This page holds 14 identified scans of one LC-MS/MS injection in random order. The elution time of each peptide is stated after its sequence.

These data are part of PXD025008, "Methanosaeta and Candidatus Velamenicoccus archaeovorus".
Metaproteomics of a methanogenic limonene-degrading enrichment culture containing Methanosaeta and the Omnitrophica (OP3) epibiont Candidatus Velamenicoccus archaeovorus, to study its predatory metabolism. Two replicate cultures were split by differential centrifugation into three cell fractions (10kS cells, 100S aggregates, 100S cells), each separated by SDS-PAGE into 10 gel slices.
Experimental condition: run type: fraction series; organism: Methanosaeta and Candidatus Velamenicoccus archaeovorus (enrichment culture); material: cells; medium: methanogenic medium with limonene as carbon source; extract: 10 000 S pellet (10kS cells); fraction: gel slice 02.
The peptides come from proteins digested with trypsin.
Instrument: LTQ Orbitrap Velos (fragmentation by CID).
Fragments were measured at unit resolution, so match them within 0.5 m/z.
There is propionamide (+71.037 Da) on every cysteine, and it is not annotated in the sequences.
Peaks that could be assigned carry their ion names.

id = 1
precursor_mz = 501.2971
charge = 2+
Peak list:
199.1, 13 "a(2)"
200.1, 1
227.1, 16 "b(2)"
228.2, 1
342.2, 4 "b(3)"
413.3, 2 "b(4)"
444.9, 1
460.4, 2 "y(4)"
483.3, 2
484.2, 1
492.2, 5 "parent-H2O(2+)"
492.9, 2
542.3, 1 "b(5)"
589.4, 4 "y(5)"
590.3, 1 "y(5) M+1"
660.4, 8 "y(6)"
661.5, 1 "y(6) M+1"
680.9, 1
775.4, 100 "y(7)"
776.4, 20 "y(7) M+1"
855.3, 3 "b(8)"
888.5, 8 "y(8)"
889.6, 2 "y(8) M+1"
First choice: ILDAETVIK, very high
tR = 40.4 min

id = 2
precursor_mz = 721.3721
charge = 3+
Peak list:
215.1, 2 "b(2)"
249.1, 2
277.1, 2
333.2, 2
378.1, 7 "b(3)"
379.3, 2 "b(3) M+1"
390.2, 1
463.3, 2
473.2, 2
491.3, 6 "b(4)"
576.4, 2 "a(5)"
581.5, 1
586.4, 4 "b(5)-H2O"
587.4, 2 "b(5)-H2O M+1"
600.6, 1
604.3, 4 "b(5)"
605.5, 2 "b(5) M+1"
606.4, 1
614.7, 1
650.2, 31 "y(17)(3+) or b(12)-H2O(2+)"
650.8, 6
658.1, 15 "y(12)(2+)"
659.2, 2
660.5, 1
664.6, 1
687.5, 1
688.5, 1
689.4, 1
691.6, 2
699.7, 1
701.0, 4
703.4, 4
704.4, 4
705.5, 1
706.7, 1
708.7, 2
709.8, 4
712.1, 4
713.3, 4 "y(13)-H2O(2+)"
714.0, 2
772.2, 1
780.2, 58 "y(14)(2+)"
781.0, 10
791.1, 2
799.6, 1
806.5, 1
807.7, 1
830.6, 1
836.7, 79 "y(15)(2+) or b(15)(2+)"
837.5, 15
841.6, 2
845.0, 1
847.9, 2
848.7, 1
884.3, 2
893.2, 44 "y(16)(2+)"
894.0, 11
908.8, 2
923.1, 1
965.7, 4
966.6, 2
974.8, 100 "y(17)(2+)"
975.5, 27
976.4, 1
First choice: TLYILDEPTTGLHFADVEK, very high
tR = 65.0 min

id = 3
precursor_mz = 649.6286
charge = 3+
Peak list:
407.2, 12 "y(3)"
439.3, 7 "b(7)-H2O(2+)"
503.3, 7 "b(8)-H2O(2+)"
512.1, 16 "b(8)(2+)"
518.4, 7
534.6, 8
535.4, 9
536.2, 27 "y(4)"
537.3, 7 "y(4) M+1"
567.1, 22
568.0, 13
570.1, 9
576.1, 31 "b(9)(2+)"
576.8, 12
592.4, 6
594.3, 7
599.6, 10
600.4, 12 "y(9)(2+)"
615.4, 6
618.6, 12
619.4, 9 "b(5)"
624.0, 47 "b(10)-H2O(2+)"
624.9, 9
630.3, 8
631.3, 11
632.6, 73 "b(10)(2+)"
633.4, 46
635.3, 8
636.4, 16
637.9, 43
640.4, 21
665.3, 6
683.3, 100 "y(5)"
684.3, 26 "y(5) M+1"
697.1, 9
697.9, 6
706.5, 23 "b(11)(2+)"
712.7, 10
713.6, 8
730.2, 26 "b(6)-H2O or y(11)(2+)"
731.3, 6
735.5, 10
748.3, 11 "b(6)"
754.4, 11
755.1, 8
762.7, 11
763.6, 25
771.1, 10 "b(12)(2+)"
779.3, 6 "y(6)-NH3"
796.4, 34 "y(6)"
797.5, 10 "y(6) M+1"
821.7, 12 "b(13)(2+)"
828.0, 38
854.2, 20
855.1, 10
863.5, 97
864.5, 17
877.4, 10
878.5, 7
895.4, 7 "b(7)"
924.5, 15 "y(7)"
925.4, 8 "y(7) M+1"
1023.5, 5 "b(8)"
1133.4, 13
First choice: ESDRMEFQQLFETMR, very high
tR = 65.1 min

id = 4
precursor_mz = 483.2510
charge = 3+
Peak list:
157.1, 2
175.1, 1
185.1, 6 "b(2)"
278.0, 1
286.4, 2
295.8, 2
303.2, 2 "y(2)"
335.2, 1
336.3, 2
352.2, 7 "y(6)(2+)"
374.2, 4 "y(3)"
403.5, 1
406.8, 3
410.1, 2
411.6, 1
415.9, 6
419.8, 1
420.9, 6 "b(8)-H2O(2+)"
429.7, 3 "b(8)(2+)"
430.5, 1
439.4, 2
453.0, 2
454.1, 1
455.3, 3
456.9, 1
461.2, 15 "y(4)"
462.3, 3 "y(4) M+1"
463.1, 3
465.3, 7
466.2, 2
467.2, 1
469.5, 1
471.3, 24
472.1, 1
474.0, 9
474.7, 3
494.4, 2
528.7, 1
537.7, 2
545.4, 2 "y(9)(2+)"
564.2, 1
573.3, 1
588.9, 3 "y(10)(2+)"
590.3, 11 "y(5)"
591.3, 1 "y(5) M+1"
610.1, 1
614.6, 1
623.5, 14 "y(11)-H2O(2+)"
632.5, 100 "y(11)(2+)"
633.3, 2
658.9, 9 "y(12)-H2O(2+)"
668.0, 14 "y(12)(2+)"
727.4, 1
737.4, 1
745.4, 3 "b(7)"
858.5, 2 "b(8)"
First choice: LASSKEEIESAQR, very high
tR = 17.1 min

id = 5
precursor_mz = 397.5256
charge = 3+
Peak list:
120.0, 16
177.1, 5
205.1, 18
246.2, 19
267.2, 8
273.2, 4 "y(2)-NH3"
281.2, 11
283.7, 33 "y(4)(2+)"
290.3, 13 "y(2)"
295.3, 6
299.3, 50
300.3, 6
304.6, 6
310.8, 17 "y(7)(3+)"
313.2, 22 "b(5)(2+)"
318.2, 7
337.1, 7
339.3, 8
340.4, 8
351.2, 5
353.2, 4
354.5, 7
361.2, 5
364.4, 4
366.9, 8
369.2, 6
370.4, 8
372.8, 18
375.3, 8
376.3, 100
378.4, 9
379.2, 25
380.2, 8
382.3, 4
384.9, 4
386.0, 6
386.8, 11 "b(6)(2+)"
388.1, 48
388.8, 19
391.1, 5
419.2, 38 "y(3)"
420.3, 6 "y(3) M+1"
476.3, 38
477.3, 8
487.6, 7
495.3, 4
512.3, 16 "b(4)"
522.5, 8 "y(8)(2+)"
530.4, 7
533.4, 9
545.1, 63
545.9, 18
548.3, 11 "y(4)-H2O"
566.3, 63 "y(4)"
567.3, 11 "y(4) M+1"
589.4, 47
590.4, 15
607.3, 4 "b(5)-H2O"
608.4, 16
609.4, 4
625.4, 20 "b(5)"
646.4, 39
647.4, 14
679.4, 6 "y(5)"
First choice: M(ox)NHLLFEDR, high
tR = 32.2 min

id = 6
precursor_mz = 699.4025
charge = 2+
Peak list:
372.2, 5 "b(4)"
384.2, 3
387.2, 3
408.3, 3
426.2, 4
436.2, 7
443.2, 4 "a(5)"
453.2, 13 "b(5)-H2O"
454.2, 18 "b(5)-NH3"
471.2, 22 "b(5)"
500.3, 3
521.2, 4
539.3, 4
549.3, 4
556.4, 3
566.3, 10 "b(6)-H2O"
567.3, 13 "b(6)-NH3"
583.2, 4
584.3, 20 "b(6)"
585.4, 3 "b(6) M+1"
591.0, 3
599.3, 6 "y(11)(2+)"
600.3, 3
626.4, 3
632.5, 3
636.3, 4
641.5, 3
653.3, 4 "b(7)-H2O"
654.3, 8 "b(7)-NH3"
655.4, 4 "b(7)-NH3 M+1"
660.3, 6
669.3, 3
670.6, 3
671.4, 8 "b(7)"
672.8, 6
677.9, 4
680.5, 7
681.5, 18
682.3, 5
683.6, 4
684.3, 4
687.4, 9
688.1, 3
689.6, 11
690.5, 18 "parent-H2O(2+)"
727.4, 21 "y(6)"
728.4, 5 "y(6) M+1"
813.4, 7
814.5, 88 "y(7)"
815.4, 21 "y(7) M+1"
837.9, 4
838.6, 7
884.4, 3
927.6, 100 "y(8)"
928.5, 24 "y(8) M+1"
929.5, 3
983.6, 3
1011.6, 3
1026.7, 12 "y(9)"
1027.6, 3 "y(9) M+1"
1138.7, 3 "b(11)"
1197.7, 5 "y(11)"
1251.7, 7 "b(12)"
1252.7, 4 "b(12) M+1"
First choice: SLGNVISPQEIIK, very high
tR = 50.9 min

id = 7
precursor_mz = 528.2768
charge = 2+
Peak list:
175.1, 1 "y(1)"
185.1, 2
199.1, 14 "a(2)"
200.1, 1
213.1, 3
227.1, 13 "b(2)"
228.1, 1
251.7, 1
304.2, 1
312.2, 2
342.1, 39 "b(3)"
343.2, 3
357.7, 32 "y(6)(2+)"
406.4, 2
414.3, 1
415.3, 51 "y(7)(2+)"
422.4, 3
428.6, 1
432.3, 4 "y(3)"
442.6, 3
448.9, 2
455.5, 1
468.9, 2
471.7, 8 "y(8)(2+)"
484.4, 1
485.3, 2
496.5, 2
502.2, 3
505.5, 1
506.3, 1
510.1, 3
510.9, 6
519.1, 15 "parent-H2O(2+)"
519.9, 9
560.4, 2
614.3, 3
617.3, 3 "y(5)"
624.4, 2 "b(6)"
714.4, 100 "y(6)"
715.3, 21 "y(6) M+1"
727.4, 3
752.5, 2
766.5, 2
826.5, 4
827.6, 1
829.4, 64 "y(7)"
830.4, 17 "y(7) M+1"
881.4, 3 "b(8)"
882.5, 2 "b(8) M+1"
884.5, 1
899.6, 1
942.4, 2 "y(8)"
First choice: ILDPGQQER, very high
tR = 19.7 min

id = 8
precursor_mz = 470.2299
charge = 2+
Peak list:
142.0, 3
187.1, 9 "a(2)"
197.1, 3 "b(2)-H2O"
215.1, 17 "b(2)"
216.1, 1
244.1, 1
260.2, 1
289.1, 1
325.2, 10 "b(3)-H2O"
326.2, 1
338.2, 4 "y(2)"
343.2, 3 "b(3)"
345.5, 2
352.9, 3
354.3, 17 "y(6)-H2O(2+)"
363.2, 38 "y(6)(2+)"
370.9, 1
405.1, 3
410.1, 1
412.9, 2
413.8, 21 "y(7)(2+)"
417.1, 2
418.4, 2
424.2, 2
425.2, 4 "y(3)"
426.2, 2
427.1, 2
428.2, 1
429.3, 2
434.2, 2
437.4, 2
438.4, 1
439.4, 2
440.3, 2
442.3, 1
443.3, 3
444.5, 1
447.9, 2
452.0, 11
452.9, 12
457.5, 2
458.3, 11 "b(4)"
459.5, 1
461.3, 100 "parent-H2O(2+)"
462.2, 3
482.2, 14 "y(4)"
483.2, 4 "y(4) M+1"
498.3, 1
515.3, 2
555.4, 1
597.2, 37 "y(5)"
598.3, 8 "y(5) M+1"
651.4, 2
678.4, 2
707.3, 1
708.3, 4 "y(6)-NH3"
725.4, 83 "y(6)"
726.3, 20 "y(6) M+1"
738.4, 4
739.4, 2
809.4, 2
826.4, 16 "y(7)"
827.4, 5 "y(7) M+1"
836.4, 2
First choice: ITQDGSYR, very high
tR = 12.2 min

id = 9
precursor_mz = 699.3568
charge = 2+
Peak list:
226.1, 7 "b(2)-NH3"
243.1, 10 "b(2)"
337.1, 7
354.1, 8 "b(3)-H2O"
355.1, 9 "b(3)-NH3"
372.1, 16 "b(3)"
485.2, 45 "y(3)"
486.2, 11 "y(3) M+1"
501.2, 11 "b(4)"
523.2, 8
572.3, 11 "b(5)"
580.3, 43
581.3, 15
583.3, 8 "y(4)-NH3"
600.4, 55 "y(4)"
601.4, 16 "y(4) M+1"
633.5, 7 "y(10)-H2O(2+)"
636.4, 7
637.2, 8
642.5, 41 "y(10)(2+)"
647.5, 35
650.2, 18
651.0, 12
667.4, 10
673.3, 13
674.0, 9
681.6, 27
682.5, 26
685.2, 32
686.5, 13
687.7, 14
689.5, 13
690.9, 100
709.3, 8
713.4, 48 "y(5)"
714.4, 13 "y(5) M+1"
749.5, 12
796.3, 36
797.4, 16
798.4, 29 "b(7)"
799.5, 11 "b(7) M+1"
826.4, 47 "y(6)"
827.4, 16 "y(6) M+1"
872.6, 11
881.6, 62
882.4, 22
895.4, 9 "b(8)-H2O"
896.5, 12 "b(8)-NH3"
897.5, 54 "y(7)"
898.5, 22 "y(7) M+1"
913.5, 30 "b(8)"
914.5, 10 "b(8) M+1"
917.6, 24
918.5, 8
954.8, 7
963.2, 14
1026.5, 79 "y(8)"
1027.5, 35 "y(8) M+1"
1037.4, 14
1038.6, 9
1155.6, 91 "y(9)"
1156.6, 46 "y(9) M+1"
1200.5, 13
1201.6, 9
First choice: NKEEALIDFYR, very high
tR = 46.0 min

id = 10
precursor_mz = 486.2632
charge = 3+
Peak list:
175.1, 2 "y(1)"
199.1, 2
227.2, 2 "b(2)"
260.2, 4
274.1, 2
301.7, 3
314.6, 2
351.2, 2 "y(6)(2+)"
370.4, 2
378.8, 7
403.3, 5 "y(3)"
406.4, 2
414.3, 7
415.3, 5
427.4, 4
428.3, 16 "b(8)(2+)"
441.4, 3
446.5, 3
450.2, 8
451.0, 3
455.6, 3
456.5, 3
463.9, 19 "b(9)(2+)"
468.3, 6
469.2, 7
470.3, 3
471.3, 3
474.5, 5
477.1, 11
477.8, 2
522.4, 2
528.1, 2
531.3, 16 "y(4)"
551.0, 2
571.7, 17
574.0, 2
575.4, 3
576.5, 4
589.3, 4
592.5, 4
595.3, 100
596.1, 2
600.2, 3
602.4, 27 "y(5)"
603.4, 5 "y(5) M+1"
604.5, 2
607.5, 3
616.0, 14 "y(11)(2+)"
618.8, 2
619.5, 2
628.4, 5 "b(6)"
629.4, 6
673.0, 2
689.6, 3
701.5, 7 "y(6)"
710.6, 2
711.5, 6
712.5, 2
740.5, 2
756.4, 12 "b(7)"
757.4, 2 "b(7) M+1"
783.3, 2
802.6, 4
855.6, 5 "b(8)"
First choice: LIDSAQQVAQEVR, very high
tR = 39.4 min

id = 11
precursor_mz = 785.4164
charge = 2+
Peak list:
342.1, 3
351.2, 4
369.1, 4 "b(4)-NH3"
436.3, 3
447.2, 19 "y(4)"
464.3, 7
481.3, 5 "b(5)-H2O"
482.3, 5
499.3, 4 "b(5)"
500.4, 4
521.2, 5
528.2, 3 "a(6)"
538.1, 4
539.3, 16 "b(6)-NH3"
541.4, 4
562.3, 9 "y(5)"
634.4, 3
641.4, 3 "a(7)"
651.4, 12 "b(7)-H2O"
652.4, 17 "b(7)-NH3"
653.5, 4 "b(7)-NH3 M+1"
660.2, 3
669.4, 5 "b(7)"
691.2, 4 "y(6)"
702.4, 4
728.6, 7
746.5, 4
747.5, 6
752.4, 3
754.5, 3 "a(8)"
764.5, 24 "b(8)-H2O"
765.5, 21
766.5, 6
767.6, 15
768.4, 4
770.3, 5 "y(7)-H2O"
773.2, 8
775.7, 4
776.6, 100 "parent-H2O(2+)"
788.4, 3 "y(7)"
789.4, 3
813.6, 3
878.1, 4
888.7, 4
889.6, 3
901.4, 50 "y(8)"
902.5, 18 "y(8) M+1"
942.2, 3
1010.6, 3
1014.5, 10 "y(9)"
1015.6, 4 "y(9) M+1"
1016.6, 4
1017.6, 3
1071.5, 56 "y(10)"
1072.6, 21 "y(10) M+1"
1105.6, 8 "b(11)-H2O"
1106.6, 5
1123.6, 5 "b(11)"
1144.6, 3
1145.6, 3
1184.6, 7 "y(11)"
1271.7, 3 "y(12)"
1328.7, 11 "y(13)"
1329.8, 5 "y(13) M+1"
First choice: QLGSIGLLPEDWGGK, very high
tR = 65.5 min

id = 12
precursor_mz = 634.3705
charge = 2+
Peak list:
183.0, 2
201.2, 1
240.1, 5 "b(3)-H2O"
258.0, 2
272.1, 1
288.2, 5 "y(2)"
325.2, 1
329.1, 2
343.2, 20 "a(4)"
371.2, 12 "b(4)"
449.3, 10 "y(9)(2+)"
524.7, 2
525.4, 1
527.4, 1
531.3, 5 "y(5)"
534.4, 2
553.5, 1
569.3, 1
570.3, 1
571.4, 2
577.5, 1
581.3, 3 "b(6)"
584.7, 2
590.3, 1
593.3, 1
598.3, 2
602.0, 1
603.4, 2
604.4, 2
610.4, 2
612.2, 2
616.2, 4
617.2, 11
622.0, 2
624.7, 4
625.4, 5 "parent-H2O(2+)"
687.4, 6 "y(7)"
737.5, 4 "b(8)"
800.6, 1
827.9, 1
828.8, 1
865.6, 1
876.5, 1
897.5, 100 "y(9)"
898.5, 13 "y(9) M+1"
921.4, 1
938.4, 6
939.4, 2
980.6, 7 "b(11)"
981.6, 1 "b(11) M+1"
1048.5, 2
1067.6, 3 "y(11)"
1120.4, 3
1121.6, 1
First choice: VTGIPIGVGADIR, very high
tR = 47.7 min

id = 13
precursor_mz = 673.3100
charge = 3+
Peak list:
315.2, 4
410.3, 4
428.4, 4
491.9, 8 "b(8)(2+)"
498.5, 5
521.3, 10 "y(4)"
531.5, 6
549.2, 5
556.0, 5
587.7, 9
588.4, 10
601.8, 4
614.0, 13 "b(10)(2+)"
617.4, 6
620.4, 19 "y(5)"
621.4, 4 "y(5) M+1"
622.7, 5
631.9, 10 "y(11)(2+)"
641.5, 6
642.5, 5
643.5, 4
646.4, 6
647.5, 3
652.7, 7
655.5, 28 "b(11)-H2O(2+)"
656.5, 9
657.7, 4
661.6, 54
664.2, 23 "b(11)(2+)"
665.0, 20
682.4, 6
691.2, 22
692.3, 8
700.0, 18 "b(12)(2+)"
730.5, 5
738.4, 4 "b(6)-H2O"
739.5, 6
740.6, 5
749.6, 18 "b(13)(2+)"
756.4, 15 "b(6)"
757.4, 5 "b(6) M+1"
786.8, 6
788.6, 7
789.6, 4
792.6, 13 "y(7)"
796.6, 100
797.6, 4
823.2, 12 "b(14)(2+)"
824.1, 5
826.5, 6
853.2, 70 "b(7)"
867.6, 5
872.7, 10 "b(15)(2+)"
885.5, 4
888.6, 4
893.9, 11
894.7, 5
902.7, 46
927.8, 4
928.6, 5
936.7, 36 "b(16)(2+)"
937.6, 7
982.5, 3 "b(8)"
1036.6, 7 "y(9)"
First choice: EHFDINPEDETAVM(ox)VQK, very high
tR = 43.0 min

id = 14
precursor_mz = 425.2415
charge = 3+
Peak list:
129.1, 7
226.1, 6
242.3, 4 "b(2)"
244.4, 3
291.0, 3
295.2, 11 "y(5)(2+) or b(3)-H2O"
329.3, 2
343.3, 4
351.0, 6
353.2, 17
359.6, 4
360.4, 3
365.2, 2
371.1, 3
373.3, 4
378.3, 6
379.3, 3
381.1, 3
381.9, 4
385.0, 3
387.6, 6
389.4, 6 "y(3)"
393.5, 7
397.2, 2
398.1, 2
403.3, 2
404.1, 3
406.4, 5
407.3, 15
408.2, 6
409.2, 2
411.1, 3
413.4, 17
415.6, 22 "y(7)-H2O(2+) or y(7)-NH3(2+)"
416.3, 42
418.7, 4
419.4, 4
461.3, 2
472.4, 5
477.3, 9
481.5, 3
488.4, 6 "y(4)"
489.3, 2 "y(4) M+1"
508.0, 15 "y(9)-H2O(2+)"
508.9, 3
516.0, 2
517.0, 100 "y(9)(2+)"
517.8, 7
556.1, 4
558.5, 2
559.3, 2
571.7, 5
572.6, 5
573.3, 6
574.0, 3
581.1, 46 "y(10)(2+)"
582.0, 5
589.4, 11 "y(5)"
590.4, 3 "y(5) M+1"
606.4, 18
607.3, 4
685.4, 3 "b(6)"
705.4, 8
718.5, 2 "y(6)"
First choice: IKANEETVNKK, very high
tR = 7.3 min